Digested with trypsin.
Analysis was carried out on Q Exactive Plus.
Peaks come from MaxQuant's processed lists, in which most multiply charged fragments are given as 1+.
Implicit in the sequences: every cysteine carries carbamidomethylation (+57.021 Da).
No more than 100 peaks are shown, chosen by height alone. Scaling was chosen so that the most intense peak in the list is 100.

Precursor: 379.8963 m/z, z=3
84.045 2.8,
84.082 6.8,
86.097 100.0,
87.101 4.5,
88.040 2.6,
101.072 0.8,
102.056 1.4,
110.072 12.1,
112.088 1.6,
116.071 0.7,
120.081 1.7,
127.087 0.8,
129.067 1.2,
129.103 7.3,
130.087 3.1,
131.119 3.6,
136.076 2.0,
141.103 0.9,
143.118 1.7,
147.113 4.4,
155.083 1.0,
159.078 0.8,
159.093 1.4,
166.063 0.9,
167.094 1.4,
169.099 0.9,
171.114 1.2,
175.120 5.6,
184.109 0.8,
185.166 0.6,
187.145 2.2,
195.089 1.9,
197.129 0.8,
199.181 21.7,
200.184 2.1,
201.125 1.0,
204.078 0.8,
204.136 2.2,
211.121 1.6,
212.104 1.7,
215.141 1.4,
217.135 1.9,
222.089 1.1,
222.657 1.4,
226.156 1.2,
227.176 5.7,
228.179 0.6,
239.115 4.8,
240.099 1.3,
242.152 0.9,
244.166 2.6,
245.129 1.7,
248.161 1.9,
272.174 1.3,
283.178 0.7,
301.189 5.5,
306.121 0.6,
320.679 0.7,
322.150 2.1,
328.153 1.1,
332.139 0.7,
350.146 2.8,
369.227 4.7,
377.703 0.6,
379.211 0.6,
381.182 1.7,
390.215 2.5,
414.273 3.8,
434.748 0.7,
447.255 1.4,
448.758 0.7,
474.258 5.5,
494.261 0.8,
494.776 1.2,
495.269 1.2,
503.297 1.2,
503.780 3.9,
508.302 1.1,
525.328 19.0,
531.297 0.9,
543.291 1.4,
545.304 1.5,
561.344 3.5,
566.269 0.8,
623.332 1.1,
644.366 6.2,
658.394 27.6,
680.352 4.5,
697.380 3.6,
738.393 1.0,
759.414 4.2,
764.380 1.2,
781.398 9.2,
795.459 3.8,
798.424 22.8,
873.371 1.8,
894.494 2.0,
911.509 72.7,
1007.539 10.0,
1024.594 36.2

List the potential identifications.
LLITGDRPPR (confidence 99%)

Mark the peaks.
  86.097 Imm-L/I
  911.509 y8
  1024.594 y9
  798.424 y7
  199.181 a2
  525.328 y4
  781.398 y7-NH3
  227.176 b2
  175.120 y1
  369.227 y3
  680.352 y6-NH3
  87.101 Imm-L/I M+1
  697.380 y6
  88.040 Imm-D
  187.145 int(IT-CO)
  200.184 a2 M+1
  112.088 Imm-R-NH3
  447.255 y8-H2O^2
  215.141 int(IT)
  272.174 y2
  623.332 y5-NH3
  508.302 y4-NH3
  197.129 int(IT-H2O)
  159.078 int(TG)
  320.679 y5^2
  228.179 b2 M+1

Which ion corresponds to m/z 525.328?
What appears at m/z 525.328 is y4, namely the last 4 residues (RPPR), charge 1+.

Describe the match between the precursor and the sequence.
Error +0.4 ppm vs. calculated m/z 379.8961.

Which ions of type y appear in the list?
y1, y2, y3, y4, y5, y6, y7, y8 and y9.